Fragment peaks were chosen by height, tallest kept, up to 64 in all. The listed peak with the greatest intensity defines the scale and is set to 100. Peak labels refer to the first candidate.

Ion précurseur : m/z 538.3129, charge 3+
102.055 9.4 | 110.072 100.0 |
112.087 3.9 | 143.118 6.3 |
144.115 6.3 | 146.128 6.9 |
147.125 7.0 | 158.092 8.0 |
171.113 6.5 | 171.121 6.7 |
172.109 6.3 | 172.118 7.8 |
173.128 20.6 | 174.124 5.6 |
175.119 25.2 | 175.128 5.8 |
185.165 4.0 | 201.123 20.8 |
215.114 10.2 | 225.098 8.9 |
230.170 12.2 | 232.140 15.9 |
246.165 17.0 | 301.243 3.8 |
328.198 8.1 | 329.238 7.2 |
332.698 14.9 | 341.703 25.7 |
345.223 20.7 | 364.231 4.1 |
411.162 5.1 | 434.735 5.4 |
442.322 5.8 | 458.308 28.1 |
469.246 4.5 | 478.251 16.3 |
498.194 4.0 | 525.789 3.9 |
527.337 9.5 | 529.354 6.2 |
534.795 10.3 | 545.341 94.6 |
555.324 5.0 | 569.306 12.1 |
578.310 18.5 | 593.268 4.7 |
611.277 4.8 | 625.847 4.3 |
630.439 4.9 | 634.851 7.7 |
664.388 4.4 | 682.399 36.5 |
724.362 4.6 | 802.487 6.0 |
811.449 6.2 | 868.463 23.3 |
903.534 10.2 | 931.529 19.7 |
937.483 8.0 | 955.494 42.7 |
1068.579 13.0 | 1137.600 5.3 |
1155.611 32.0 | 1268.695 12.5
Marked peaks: no assignments
Ranked matches: unidentified

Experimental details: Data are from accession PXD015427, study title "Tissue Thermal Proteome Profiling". Taxonomy: Rattus norvegicus. Enzymatic digestion was performed using trypsin. Instrument: Q Exactive, HCD.